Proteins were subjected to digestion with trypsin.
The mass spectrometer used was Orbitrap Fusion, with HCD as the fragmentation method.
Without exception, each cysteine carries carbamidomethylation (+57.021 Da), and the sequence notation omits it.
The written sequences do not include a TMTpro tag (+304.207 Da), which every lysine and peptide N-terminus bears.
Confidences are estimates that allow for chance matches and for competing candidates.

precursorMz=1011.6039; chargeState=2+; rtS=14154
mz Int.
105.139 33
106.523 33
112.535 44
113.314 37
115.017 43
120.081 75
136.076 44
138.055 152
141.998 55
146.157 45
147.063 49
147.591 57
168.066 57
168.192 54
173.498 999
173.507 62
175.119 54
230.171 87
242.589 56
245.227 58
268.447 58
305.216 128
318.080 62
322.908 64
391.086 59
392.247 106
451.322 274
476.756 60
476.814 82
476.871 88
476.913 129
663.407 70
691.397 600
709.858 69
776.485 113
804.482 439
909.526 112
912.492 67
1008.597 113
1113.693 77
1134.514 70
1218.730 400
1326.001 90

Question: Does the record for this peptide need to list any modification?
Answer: No, none.

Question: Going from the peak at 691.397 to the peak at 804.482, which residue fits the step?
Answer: A difference of 113.085 is observed; it matches leucine or isoleucine (L/I), residue mass 113.084.

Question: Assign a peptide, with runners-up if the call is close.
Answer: {"SLGEIPIVESEIK": "99%"}

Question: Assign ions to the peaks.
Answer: 691.397 b4 | 804.482 b5 | 1218.730 y8 | 451.322 y1 | 305.216 cleaved tag | 776.485 a5 | 1008.597 y6 | 909.526 y5 | 392.247 b1 | 1113.693 b8

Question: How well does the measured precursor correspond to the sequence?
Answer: Compared with the calculated m/z (1011.6026), the error amounts to +1.3 ppm.

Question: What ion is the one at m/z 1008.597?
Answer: You are looking at y6 at m/z 1008.597, which corresponds to the last 6 residues (VESEIK), charge 1+.